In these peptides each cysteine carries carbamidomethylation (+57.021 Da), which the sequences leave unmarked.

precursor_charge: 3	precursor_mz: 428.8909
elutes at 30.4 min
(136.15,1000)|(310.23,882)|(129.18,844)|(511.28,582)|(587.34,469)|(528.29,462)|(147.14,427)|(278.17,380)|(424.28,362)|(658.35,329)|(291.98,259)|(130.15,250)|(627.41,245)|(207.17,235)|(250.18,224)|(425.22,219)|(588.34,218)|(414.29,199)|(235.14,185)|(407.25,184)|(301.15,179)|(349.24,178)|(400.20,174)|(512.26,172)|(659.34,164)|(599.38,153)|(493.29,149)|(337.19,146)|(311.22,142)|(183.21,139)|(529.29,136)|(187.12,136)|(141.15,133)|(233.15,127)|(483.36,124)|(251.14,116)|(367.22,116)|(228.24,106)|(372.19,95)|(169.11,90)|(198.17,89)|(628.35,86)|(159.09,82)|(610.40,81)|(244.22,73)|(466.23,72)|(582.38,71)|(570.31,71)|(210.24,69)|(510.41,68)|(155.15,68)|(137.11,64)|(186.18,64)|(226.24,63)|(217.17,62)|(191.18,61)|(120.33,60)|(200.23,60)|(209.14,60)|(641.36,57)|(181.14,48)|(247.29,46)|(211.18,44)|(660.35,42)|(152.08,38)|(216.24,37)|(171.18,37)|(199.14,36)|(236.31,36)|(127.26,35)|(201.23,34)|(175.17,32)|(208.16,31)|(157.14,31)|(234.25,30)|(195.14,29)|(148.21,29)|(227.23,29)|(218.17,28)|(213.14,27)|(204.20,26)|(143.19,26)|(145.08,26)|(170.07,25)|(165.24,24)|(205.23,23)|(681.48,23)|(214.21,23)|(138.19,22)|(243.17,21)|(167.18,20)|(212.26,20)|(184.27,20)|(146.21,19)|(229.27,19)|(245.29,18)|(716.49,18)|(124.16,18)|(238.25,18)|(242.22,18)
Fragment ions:
- y1, 147.14
- y2, 310.23
- y3, 424.28
- y4, 587.34
- y5, 658.35
- b2, 228.24
- b4, 414.29
- b5, 528.29
- b6, 627.41
- y1-H2O, 129.18
- y3-NH3, 407.25
- b2-H2O, 210.24
- a2, 200.23
- imm Y, 136.15
- y4 iso1, 588.34
- b6 iso1, 628.35
- y5 iso1, 659.34
ID: KVGENVAYNYK
Match confidence: very strong
PTMs: none | Chemical formula: C58H89N15O18 | Monoisotopic mass: 1283.6510 Da | Mass error: -0.1 ppm | Backbone bonds with an ion: 8 of 10 | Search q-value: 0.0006 | Order taken from the database: K1-V2, G3-E4

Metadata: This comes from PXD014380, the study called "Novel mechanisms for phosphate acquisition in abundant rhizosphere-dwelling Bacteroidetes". The sample was sourced from Flavobacterium sp. 316. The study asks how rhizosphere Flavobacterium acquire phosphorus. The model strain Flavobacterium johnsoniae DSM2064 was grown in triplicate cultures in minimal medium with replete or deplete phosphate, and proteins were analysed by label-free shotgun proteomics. Recorded for this sample: strain: DSM2064 (UW101); treatment: phosphate deplete; dose: 50 µM KH2PO4; medium: Minimal A medium with glucose. For digestion, trypsin was used. Spectrometer: Orbitrap Fusion ETD. Fragment masses are of low resolution, good to about 0.5 m/z.